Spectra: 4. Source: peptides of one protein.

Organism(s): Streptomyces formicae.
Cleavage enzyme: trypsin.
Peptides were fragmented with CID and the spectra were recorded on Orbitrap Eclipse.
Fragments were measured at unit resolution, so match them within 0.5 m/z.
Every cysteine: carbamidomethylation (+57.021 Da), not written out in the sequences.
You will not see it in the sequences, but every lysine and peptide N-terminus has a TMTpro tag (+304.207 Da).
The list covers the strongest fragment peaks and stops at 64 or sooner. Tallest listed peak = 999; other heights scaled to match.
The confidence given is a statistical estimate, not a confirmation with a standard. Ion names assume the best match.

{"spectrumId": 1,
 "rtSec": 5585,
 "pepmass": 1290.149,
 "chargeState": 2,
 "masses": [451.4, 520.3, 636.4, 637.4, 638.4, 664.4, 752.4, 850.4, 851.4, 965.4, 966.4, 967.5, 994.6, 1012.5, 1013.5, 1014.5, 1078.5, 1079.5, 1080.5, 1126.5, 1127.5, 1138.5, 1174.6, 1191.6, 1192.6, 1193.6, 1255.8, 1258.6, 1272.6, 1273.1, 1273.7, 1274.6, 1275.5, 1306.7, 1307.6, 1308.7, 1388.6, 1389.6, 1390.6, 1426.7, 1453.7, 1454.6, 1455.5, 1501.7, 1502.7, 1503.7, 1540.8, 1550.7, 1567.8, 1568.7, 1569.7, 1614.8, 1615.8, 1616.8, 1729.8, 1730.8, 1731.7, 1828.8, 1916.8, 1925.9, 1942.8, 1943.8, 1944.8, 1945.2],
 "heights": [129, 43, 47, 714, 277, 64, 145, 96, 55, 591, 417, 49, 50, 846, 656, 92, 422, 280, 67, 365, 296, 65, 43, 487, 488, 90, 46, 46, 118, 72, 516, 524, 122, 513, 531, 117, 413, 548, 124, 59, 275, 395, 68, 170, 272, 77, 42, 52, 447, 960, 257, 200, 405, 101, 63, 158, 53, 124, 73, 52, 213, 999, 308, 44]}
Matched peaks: 451.4 y1 +K, 637.4 y3 +GE, 752.4 y4 +D, 1012.5 y6 +PY, 1126.5 y7 +N, 1273.7 y8 +F, 1388.6 y9 +D, 1501.7 y10 +I, 1614.8 y11 +I, 1729.8 y12 +D, 520.3 b3 +AGS, 664.4 b5 +GS, 850.4 b6 +W, 965.4 b7 +D, 1078.5 b8 +I, 1191.6 b9 +I, 1306.7 b10 +D, 1453.7 b11 +F, 1567.8 b12 +N, 1942.8 b15 +PYD, 994.6 y6-H2O, 1174.6 b9-NH3, 1550.7 b12-NH3, 1925.9 b15-NH3, 636.4 a5, 638.4 y3 isotope, 851.4 b6 isotope, 966.4 b7 isotope, 1013.5 y6 isotope, 1079.5 b8 isotope, 1127.5 y7 isotope
Top hit: AGSGSWDIIDFNPYDGEK - 99%

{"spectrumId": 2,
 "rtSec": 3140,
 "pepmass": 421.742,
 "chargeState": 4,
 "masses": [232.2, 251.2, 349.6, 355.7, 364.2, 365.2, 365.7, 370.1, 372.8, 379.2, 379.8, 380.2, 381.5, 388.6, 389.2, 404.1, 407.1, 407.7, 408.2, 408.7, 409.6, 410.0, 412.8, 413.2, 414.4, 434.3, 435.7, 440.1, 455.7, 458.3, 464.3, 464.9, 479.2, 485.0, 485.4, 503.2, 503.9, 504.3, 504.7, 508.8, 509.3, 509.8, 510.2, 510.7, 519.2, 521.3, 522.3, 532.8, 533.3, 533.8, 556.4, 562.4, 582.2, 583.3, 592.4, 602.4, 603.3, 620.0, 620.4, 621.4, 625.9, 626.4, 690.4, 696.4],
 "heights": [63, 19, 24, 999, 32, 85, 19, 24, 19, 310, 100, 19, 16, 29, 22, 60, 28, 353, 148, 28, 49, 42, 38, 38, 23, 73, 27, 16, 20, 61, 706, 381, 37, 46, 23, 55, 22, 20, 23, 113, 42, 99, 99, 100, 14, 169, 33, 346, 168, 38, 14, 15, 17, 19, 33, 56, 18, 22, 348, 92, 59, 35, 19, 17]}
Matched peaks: 232.2 y2 +GR, 458.3 y4 +PE, 364.2 y6²⁺ +LR, 407.7 y7²⁺ +S, 464.3 y8²⁺ +L, 532.8 y9²⁺ +H, 625.9 y11²⁺ +SV, 434.3 b1 +E, 521.3 b2 +S, 620.4 b3 +V, 379.2 b4²⁺ +H, 602.4 b3-H2O, 592.4 a3, 522.3 b2 isotope, 603.3 b3-H2O isotope, 621.4 b3 isotope
Top hit: ESVHLSLRPEGR - 99%

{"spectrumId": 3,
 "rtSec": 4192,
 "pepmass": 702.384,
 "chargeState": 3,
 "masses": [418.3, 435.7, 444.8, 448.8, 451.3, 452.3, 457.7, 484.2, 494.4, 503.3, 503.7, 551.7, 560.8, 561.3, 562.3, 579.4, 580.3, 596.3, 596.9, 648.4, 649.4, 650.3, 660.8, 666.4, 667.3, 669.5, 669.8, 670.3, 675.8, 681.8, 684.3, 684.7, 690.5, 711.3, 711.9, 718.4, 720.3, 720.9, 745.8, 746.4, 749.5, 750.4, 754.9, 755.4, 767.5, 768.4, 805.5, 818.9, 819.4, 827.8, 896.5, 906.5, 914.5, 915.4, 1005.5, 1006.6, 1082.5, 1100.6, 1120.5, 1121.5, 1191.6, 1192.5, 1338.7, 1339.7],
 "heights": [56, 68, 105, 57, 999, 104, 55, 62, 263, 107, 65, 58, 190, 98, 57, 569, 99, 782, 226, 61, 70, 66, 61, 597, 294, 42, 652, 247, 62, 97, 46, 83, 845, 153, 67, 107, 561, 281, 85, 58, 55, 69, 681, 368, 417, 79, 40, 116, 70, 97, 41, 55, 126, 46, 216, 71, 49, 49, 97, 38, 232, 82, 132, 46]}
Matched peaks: 451.3 y1 +K, 579.4 y2 +Q, 666.4 y3 +S, 767.5 y4 +T, 914.5 y5 +F, 1100.6 y7 +DA, 418.3 b1 +L, 718.4 b4 +NGE, 805.5 b5 +S, 906.5 b6 +T, 1005.5 b7 +V, 503.3 b7²⁺, 1120.5 b8 +D, 560.8 b8²⁺, 1191.6 b9 +A, 596.3 b9²⁺, 1338.7 b10 +F, 669.8 b10²⁺, 720.3 b11²⁺ +T, 827.8 b13²⁺ +SQ, 648.4 y3-H2O, 649.4 y3-NH3, 749.5 y4-H2O, 896.5 y5-H2O, 494.4 b7-H2O²⁺, 660.8 b10-H2O²⁺, 711.3 b11-H2O²⁺, 754.9 b12-H2O²⁺, 818.9 b13-H2O²⁺, 452.3 y1 isotope, 580.3 y2 isotope, 667.3 y3 isotope, 768.4 y4 isotope, 915.4 y5 isotope, 1006.6 b7 isotope, 1121.5 b8 isotope, 1192.5 b9 isotope, 1339.7 b10 isotope
Top hit: LNGESTVDAFTSQK - 99%

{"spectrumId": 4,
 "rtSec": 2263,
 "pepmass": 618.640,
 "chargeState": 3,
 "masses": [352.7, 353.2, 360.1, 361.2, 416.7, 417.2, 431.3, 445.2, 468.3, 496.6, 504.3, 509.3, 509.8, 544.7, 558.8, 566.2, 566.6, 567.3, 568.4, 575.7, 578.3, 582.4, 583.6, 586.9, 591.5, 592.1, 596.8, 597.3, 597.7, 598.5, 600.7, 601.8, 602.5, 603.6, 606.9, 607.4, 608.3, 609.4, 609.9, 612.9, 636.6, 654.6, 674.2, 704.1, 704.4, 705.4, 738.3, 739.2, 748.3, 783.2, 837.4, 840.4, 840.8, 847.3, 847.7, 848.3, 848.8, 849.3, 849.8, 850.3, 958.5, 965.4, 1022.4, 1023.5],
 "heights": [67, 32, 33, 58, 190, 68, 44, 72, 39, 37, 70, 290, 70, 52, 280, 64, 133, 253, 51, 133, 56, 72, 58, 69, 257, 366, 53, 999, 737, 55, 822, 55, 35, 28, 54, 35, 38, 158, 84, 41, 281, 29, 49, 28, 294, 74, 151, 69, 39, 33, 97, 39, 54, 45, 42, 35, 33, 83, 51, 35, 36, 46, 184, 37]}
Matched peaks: 360.1 y3 +ANR, 431.3 y4 +A, 578.3 y5 +M(+15.99), 738.3 y6 +C, 837.4 y7 +V, 965.4 y8 +Q, 1022.4 y9 +G, 575.7 y10²⁺ +Q, 468.3 b1 +Y, 567.3 b2 +V, 704.4 b3 +H, 416.7 b4²⁺ +Q, 509.3 b6²⁺ +GQ, 558.8 b7²⁺ +V, 840.4 b12²⁺, 568.4 b2 isotope, 705.4 b3 isotope, 739.2 y6 isotope, 1023.5 y9 isotope
Top hit: YVHQGQVCM(+15.99)AANR - 99%

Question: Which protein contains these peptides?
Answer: Aldehyde dehydrogenase (KY5_4437, A0A291QDC7).

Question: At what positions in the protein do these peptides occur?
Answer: AGSGSWDIIDFNPYDGEK (18-35), ESVHLSLRPEGR (115-126), YVHQGQVCMAANR (280-292), LNGESTVDAFTSQK (459-472).

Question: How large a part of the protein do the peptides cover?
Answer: 57 of its 485 residues (12%).